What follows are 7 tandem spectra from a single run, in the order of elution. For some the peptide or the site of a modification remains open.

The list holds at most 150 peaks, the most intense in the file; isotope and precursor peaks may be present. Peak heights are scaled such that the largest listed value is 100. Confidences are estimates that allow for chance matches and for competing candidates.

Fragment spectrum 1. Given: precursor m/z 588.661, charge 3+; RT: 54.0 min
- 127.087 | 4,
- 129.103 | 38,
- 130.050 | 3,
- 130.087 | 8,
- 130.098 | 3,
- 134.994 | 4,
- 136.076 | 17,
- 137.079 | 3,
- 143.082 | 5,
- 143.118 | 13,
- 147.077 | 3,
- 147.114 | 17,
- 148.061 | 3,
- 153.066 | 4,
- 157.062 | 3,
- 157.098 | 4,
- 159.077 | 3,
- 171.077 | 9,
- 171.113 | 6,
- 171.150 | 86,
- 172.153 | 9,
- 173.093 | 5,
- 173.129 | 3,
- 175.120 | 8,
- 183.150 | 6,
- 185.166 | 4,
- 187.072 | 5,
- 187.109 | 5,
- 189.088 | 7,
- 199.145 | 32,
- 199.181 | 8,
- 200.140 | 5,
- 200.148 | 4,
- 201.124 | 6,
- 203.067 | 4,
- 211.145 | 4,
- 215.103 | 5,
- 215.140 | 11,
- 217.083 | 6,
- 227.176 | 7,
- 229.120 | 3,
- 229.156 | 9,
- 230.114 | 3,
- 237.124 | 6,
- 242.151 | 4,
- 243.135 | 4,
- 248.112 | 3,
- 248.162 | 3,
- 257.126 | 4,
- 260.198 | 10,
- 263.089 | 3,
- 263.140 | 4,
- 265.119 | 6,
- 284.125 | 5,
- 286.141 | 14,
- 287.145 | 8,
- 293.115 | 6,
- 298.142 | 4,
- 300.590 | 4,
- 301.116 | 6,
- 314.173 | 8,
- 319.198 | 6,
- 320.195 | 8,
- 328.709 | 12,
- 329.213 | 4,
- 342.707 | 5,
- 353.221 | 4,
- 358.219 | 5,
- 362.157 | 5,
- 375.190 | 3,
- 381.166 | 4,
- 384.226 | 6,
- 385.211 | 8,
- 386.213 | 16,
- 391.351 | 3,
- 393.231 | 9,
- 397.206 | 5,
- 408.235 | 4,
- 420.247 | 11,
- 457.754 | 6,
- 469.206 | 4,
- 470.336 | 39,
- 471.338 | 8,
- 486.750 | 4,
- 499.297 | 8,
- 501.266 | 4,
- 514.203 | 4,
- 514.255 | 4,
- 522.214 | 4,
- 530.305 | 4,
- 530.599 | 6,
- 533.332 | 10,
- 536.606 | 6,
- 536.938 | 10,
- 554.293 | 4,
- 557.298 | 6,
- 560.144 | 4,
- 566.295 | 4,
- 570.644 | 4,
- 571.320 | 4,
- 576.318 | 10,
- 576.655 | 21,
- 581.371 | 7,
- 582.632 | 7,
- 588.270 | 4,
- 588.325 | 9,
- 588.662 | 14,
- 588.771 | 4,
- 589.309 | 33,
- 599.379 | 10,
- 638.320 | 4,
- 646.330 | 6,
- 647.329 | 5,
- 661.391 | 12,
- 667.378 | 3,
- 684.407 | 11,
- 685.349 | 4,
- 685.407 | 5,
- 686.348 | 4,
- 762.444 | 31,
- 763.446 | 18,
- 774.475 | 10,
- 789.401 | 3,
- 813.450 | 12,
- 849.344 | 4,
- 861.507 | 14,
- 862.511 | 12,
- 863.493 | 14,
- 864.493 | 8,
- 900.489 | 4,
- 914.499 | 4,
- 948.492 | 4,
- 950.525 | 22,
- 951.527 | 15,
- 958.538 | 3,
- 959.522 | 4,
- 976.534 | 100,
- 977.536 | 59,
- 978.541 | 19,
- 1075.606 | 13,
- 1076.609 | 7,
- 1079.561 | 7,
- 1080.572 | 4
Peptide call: KKQEAVESTYEPLLK with an M+1 precursor
Certainty: 0.99
Share of listed intensity explained: 26%
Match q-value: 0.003
Neutral mass: 1762.961 Da (M+1 peak)
Residues the ladder does not order: Q3-V6, P12-L13
Peaks accounted for: b2++ = 129.103, y1-NH3 = 130.087, immonium Y = 136.076, immonium Y isotope = 137.079, y1 = 147.114, y2 = 260.198, b6++ = 342.707, y4 = 470.336, y4 isotope = 471.338, b9++ = 501.266, y5-H2O = 581.371, prec+++ = 588.325, prec+++ isotope = 588.662, y5 = 599.379, b11-H2O++ = 638.320, b6-NH3 = 667.378, b6 = 684.407, b6 isotope = 685.407, y6 = 762.444, y6 isotope = 763.446, b7 = 813.450, y7 = 863.493, y7 isotope = 864.493, b8 = 900.489, y8 = 950.525, y8 isotope = 951.527, y9 = 1079.561, y9 isotope = 1080.572

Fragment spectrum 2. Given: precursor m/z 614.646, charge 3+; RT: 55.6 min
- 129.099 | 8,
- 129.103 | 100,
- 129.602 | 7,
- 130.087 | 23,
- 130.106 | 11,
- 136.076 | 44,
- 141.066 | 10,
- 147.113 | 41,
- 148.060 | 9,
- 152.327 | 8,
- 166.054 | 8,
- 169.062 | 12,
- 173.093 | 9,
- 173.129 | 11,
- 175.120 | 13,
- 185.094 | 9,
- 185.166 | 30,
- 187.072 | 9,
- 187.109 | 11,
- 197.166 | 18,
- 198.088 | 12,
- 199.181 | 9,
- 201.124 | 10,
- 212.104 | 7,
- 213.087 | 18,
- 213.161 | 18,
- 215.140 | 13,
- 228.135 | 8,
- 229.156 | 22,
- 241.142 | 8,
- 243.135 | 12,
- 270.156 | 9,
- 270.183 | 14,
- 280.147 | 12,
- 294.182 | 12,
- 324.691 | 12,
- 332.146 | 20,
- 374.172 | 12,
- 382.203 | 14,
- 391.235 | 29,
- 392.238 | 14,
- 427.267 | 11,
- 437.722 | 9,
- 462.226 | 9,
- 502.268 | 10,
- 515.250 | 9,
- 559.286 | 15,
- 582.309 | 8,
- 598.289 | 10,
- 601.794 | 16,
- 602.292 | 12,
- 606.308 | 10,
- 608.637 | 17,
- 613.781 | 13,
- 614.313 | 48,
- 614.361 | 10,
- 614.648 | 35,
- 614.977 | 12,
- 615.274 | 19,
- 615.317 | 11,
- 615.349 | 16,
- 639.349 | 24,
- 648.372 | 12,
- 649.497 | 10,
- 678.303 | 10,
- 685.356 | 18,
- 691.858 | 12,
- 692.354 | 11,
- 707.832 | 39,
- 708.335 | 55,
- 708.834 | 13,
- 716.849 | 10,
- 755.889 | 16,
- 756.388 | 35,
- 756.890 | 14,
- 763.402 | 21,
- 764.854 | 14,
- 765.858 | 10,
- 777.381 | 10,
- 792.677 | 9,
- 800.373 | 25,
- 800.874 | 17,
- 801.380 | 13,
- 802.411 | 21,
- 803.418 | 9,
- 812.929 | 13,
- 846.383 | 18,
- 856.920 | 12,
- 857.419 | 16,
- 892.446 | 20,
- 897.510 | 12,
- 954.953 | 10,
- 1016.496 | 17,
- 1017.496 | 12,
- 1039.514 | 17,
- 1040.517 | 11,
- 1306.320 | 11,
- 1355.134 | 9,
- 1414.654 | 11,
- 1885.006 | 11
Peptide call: KIANPDYFEDKEPFK with an M+1 precursor
Certainty: 0.99
Share of listed intensity explained: 53%
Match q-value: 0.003
Neutral mass: 1840.916 Da (M+1 peak)
Residues the ladder does not order: P5-D6, K11-E12
Peaks accounted for: y1-H2O = 129.103, y1-NH3 = 130.087, y1-H2O isotope = 130.106, immonium Y = 136.076, y1 = 147.113, y2 = 294.182, y5++ = 324.691, int. EPF = 374.172, y6++ = 382.203, y3 = 391.235, y3 isotope = 392.238, b4 = 427.267, y7-H2O++ = 437.722, y4-H2O = 502.268, y9++ = 601.794, y9++ isotope = 602.292, prec-NH3+++ = 608.637, prec+++ = 614.313, prec+++ isotope = 614.648, prec+++ 2nd isotope = 614.977, prec+++ 3rd isotope = 615.317, b6 = 639.349, y5 = 648.372, y11++ = 707.832, y11++ isotope = 708.335, y11++ 2nd isotope = 708.834, b12-H2O++ = 716.849, y6 = 763.402, y12++ = 764.854, y13++ = 800.373, y13++ isotope = 800.874, y13++ 2nd isotope = 801.380, b7 = 802.411, b7 isotope = 803.418, y14++ = 856.920, y14++ isotope = 857.419, y7 = 892.446, y8 = 1039.514, y8 isotope = 1040.517, y11 = 1414.654

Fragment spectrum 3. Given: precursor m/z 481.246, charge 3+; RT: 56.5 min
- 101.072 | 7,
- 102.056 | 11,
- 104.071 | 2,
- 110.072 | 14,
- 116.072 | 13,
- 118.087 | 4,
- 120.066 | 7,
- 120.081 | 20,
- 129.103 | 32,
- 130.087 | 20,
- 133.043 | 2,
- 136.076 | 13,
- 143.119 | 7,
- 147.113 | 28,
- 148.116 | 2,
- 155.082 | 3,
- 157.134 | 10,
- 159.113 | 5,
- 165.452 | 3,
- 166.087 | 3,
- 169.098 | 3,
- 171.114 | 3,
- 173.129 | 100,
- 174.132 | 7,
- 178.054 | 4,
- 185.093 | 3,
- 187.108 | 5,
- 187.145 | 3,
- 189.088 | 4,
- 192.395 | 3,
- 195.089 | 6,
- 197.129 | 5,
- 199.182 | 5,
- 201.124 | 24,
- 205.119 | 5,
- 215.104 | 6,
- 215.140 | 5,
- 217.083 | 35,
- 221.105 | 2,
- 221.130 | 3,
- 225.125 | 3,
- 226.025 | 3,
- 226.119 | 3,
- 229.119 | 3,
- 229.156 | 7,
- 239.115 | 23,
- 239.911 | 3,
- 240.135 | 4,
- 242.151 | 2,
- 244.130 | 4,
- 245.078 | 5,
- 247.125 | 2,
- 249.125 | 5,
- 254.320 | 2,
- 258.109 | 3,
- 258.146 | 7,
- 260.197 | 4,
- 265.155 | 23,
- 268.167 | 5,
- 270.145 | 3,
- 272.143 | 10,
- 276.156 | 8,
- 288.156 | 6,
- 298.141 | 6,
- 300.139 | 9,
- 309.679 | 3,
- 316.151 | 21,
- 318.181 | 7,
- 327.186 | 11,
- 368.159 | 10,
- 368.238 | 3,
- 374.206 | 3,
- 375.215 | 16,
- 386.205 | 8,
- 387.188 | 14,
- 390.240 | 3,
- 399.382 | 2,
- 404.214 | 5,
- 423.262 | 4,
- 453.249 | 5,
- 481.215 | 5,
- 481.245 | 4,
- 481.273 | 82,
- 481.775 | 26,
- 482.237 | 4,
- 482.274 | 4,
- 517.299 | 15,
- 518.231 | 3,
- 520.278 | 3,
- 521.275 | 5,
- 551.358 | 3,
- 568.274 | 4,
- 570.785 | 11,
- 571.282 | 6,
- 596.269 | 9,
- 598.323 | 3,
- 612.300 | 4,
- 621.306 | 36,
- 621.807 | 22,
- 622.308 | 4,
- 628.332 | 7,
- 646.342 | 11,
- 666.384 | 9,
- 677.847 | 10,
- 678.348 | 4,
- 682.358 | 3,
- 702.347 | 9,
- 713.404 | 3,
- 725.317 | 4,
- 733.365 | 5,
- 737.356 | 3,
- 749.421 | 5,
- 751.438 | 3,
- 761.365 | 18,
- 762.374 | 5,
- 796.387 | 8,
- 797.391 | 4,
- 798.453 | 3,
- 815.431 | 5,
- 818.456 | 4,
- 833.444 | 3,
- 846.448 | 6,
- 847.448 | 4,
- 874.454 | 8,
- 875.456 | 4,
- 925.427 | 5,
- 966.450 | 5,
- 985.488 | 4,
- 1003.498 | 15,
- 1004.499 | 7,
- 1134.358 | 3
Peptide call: SLSHELEELQEK
Certainty: 0.99
Share of listed intensity explained: 38%
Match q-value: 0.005
Neutral mass: 1440.716 Da
Residues the ladder does not order: H4-E7
Peaks accounted for: immonium Q = 101.072, immonium E = 102.056, immonium H = 110.072, y1-H2O = 129.103, y1-NH3 = 130.087, y1 = 147.113, y1 isotope = 148.116, a2 = 173.129, a2 isotope = 174.132, b2 = 201.124, y2-H2O = 258.146, b3-H2O = 270.145, y2 = 276.156, b3 = 288.156, y3-H2O = 386.205, y3-NH3 = 387.188, y3 = 404.214, prec+++ = 481.245, y4 = 517.299, y10-H2O++ = 612.300, y10++ = 621.306, y10++ isotope = 621.807, y10++ 2nd isotope = 622.308, y5-H2O = 628.332, y5 = 646.342, y11++ = 677.847, y11++ isotope = 678.348, b7 = 796.387, b7 isotope = 797.391, b8 = 925.427

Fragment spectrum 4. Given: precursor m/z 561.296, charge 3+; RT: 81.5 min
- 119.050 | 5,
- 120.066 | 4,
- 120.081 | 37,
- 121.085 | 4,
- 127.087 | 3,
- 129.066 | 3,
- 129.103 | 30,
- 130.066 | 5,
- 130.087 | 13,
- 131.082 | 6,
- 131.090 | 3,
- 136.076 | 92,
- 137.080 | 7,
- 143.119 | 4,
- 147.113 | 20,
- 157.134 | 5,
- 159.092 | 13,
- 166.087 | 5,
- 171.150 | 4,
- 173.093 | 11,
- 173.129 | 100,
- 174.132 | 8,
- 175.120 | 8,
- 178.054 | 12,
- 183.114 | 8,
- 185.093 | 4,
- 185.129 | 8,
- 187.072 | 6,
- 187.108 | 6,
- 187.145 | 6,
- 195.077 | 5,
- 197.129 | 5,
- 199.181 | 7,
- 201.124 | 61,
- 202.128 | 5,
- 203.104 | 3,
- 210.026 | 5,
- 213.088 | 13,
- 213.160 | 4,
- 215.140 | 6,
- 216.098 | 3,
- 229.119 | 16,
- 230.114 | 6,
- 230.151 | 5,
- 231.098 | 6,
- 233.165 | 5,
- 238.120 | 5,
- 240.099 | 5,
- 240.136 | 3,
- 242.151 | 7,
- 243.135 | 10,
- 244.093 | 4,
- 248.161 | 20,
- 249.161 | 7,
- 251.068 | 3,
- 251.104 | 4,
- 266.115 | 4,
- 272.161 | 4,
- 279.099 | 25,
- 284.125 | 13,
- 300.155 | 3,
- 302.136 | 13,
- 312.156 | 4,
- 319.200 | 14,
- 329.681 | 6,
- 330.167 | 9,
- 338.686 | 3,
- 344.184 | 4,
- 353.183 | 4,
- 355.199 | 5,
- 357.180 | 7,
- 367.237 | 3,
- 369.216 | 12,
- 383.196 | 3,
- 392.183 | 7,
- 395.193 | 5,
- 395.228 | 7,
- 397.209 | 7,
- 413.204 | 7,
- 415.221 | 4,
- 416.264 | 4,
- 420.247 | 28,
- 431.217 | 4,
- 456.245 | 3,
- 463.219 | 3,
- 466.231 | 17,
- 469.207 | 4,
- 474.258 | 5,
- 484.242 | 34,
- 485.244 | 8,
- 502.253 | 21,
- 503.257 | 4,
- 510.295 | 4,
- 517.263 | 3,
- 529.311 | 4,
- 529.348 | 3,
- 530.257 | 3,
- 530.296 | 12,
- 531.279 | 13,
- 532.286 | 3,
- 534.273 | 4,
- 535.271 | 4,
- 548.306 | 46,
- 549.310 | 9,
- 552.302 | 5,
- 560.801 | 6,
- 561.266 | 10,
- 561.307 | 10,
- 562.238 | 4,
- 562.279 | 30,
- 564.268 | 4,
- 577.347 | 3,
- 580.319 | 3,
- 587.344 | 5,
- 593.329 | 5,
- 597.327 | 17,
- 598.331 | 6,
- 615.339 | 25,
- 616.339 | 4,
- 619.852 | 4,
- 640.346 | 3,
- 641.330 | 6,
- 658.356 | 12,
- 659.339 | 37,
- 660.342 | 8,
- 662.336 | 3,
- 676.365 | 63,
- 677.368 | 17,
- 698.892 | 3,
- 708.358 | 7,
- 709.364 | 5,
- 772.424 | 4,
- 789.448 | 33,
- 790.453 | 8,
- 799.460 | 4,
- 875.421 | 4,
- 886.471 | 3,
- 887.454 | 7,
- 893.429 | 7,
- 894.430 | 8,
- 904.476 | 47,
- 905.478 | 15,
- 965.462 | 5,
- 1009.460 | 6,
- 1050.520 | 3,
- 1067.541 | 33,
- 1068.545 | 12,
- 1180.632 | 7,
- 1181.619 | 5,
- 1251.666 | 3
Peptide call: SLETALYDLQQTATK
Certainty: 0.99
Share of listed intensity explained: 73%
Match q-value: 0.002
Neutral mass: 1680.866 Da
Residues the ladder does not order: none
Peaks accounted for: y1-H2O = 129.103, y1-NH3 = 130.087, y1-NH3 isotope = 131.090, immonium Y = 136.076, immonium Y isotope = 137.080, y1 = 147.113, int. AL-CO = 157.134, int. TA = 173.093, a2 = 173.129, a2 isotope = 174.132, b2-H2O = 183.114, int. AL = 185.129, b2 = 201.124, b2 isotope = 202.128, int. ET-CO = 203.104, int. ET-H2O = 213.088, int. LE-CO = 215.140, int. DL = 229.119, int. QT = 230.114, y2-H2O = 230.151, int. ET = 231.098, int. LQ = 242.151, int. LE = 243.135, y2 = 248.161, int. YD-CO = 251.104, int. YD = 279.099, int. ETA-H2O = 284.125, int. ETA = 302.136, b3-H2O = 312.156, y3 = 319.200, y6-H2O++ = 329.681, b3 = 330.167, y6++ = 338.686, int. LET = 344.184, int. DLQ = 357.180, int. LYD = 392.183, y7++ = 395.228, b4-H2O = 413.204, int. LETA = 415.221, y4 = 420.247, b4 = 431.217, int. ALYD = 463.219, a5 = 474.258, b5-H2O = 484.242, b5-H2O isotope = 485.244, b5 = 502.253, b5 isotope = 503.257, y5-H2O = 530.296, y5-NH3 = 531.279, y14+++ = 532.286, y9++ = 534.273, y5 = 548.306, y5 isotope = 549.310, a6 = 587.344, b6-H2O = 597.327, b6-H2O isotope = 598.331, b6 = 615.339, b6 isotope = 616.339, y6-H2O = 658.356, y6-NH3 = 659.339, y6-NH3 isotope = 660.342, y6 = 676.365, y6 isotope = 677.368, y7-NH3 = 772.424, y7 = 789.448, y7 isotope = 790.453, b8-H2O = 875.421, y8-H2O = 886.471, y8-NH3 = 887.454, b8 = 893.429, b8 isotope = 894.430, y8 = 904.476, y8 isotope = 905.478, y9-NH3 = 1050.520, y9 = 1067.541, y9 isotope = 1068.545, y10 = 1180.632, y11 = 1251.666

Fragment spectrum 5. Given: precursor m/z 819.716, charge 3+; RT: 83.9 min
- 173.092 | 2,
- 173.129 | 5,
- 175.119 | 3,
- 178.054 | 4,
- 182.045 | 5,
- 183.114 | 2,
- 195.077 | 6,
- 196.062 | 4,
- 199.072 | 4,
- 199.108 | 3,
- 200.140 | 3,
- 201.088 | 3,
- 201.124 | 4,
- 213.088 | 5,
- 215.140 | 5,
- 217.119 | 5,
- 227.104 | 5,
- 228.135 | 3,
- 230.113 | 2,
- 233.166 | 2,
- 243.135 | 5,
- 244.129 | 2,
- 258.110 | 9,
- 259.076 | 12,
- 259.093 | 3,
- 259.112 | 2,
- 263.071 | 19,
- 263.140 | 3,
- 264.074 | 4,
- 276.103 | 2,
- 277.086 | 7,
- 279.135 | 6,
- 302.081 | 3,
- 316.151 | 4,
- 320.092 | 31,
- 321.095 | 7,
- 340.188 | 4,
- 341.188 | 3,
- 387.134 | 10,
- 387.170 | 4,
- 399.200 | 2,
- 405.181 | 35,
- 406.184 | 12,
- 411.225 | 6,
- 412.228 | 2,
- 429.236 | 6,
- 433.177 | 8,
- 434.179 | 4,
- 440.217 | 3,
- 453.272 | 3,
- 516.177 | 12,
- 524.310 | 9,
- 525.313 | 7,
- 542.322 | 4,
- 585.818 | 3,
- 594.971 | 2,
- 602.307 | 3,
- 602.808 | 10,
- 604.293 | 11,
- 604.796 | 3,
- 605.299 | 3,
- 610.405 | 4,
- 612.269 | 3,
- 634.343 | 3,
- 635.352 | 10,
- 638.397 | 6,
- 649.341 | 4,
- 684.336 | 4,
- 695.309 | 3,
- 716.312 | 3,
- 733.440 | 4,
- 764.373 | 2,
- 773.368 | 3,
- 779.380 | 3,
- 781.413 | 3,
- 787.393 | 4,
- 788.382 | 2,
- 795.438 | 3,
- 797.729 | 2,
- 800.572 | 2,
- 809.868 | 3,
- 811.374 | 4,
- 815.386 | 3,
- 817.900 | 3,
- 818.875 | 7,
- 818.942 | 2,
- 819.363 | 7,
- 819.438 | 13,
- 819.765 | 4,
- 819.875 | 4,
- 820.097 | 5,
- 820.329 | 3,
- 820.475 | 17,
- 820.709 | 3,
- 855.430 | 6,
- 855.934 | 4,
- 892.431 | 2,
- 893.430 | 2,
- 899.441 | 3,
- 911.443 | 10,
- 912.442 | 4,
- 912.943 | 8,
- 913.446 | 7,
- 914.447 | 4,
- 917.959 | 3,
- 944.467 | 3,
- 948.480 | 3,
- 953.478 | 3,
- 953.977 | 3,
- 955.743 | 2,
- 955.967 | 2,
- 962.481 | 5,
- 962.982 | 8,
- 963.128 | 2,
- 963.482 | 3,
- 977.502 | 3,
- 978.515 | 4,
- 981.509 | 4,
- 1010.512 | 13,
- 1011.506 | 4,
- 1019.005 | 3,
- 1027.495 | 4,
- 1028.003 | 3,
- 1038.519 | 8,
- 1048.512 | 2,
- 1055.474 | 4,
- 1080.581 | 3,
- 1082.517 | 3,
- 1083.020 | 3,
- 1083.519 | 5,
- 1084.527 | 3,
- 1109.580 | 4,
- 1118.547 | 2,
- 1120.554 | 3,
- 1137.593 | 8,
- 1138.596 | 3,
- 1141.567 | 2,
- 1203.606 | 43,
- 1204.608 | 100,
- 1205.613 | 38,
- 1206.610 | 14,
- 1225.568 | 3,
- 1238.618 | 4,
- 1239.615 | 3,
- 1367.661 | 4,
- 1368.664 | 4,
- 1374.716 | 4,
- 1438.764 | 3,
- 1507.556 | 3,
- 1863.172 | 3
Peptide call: EM(+15.99)QEVDTQLEEVVFDHLHATA
Certainty: 0.99
Share of listed intensity explained: 19%
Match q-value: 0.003
Neutral mass: 2456.126 Da
Residues the ladder does not order: E1-M2, Q3-E4, T7-L9, H16-L17, H18-A21
Peaks accounted for: y2-H2O = 173.092, b2-CH4SO = 213.088, y3-H2O = 244.129, b2-H2O = 259.076, b2 = 277.086, b3-H2O = 387.134, y4 = 399.200, b4-H2O = 516.177, y6 = 649.341, y12++ = 684.336, y7 = 764.373, y15++ = 855.430, y15++ isotope = 855.934, y8-H2O = 893.430, y8 = 911.443, y8 isotope = 912.442, y16++ = 912.943, y16++ isotope = 913.446, y17-H2O++ = 953.478, y17-H2O++ isotope = 953.977, y17++ = 962.481, y17++ isotope = 962.982, y17++ 2nd isotope = 963.482, y9 = 1010.512, y9 isotope = 1011.506, y19-NH3++ = 1082.517, y19-NH3++ isotope = 1083.020, y19-NH3++ 2nd isotope = 1083.519, y10 = 1109.580, y11 = 1238.618, y11 isotope = 1239.615, y12 = 1367.661, y12 isotope = 1368.664

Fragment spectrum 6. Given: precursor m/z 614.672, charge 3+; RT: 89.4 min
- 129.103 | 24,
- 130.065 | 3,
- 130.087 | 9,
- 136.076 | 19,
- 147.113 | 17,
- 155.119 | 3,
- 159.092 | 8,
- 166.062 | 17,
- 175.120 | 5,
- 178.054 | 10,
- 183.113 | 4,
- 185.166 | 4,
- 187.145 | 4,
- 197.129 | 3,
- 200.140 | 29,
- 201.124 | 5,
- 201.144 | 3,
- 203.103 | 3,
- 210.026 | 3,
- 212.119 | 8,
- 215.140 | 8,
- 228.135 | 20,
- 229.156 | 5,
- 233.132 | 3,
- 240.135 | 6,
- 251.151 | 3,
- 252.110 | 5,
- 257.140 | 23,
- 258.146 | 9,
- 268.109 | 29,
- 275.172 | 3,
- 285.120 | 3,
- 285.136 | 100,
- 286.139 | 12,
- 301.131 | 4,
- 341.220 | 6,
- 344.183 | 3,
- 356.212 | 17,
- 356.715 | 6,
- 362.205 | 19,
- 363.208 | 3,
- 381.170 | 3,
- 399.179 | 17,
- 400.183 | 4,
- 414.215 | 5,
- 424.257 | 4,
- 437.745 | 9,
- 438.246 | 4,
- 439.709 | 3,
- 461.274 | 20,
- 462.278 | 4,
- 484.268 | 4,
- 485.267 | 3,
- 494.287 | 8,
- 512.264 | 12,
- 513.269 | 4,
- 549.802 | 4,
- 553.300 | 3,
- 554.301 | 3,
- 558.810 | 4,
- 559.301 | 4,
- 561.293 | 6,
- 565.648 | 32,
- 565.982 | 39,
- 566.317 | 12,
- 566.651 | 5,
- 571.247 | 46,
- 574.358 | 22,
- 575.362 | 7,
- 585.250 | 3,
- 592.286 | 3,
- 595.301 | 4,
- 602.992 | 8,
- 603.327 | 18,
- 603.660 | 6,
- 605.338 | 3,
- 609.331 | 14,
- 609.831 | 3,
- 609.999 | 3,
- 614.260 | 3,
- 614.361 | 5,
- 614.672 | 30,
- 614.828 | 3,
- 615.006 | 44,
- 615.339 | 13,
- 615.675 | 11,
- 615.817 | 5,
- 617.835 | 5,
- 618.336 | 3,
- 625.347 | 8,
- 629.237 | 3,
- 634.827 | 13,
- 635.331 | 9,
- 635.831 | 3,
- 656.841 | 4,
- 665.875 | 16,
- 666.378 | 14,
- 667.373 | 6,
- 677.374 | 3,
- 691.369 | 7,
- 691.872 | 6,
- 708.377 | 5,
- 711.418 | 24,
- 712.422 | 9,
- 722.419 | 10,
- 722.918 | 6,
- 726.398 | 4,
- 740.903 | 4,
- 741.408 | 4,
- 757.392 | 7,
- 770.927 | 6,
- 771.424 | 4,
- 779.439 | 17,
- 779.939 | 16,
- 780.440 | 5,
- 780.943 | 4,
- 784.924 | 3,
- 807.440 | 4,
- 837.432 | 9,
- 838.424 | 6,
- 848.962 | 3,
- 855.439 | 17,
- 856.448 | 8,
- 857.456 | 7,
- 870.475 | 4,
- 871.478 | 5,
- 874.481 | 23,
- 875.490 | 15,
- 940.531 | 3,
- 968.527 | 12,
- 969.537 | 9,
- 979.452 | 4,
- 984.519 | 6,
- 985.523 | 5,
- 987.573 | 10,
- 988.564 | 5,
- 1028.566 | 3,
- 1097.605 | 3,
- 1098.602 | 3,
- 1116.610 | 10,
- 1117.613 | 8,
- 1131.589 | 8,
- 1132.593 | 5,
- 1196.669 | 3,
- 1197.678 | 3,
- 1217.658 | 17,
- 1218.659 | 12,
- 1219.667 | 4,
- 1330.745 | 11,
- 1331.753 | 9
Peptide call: unidentified
Neutral mass: 1840.994 Da

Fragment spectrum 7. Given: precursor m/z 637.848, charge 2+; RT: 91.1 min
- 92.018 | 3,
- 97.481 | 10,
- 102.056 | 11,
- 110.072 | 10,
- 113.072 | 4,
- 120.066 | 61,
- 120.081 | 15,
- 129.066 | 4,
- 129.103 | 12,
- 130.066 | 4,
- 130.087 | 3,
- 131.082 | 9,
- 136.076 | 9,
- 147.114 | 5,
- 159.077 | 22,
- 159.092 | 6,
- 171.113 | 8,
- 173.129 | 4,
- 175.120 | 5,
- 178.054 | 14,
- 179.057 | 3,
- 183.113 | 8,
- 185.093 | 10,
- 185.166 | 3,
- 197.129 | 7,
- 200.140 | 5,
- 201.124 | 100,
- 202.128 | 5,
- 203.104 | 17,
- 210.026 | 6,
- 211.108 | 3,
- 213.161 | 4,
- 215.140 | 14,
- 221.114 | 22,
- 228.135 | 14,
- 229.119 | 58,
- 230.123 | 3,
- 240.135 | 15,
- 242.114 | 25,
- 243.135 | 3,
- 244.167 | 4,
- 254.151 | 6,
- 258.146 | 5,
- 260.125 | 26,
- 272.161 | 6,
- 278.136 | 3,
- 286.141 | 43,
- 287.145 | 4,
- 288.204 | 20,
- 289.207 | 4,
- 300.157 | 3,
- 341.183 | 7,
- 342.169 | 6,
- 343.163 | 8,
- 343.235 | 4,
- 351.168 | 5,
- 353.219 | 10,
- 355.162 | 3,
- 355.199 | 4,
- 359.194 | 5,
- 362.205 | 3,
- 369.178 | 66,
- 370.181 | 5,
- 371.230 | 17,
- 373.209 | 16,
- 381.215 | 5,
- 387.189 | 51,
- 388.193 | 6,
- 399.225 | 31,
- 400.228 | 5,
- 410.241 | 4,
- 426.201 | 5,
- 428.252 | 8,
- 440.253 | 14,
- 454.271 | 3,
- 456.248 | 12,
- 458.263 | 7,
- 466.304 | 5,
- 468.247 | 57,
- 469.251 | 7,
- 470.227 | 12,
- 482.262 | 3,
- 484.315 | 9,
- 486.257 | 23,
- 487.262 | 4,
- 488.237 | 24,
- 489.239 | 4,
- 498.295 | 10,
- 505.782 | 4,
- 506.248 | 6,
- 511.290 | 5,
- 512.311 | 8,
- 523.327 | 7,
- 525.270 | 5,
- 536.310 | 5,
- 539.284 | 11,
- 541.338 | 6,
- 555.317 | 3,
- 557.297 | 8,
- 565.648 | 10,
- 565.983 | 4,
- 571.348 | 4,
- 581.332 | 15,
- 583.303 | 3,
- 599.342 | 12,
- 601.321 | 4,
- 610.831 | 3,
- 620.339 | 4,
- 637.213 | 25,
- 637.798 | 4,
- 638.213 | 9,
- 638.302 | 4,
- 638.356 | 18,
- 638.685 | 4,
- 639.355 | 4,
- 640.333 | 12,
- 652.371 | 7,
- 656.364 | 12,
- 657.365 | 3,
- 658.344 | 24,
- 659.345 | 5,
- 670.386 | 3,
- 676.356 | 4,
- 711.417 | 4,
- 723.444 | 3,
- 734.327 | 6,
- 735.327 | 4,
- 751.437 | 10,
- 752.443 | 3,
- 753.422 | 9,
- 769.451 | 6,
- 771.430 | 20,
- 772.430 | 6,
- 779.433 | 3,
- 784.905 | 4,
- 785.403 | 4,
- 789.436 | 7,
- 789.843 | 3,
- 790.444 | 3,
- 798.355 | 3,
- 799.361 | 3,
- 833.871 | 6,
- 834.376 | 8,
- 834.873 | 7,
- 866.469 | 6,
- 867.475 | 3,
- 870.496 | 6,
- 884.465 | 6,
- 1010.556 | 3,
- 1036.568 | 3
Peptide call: EEKVIGLTEEK
Certainty: 0.99
Share of listed intensity explained: 29%
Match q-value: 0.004
Neutral mass: 1273.681 Da
Residues the ladder does not order: E1-K3
Peaks accounted for: a1 = 102.056, y1-H2O = 129.103, y1-NH3 = 130.087, y1 = 147.114, int. GLT-H2O = 254.151, y2-H2O = 258.146, int. GLT = 272.161, a3 = 359.194, b3-H2O = 369.178, b3-H2O isotope = 370.181, b3 = 387.189, b3 isotope = 388.193, a4 = 458.263, b4-H2O = 468.247, b4-H2O isotope = 469.251, b4 = 486.257, b4 isotope = 487.262, y4-H2O = 488.237, y4-H2O isotope = 489.239, y4 = 506.248, a5 = 571.348, b5-H2O = 581.332, b5 = 599.342, y5-H2O = 601.321, b6 = 656.364, b6 isotope = 657.365, y6-H2O = 658.344, y6-H2O isotope = 659.345, y6 = 676.356, b7-H2O = 751.437, b7-H2O isotope = 752.443, b7 = 769.451, y7-H2O = 771.430, y7-H2O isotope = 772.430, y7 = 789.436, y7 isotope = 790.444, b8 = 870.496

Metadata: Recorded for this sample: organism: Montipora capitata; material: skeletal matrix; treatment: non-bleached. Digestion: trypsin. Note that the data were acquired on Q Exactive with HCD fragmentation.